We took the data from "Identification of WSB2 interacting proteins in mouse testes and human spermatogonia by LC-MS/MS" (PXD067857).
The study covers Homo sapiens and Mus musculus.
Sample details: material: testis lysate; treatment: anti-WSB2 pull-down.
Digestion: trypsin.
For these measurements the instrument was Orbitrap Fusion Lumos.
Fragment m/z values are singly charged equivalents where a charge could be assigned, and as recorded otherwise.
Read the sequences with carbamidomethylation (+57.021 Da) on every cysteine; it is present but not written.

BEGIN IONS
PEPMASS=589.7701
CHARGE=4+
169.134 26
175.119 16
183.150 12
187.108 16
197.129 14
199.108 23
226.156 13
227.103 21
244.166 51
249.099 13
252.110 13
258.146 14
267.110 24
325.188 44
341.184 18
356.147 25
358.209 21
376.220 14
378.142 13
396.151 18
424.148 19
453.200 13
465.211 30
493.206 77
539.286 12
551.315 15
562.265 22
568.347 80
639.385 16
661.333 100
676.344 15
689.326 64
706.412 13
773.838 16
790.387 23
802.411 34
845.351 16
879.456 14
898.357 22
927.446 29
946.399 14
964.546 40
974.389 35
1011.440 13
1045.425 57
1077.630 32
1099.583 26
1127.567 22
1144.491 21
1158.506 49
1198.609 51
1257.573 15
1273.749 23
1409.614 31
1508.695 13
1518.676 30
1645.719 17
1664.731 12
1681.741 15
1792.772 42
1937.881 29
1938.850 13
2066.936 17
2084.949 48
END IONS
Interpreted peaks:
| m/z | ion |
|---|---|
| 376.220 | y3+ +TQK |
| 539.286 | y4+ +Y |
| 676.344 | y5+ +H |
| 790.387 | y6+ +N |
| 927.446 | y7+ +H |
| 1937.881 | y16+ |
| 2084.949 | y17+ +F |
| 258.146 | y2-NH3+ |
| 358.209 | y3-H2O+ |
| 2066.936 | y17-H2O+ |
Potential peptides:
#1 GDVFT[-18.0106]CSVMHEALHNHYTQK | 15%
#2 GD[-18.0106]VFTCSVMHEALHNHYTQK | 10%
#3 GDVFTCS[-18.0106]VMHEALHNHYTQK | 10%
Too few site-determining ions to place the modification firmly.
Neutral mass: 2355.051 Da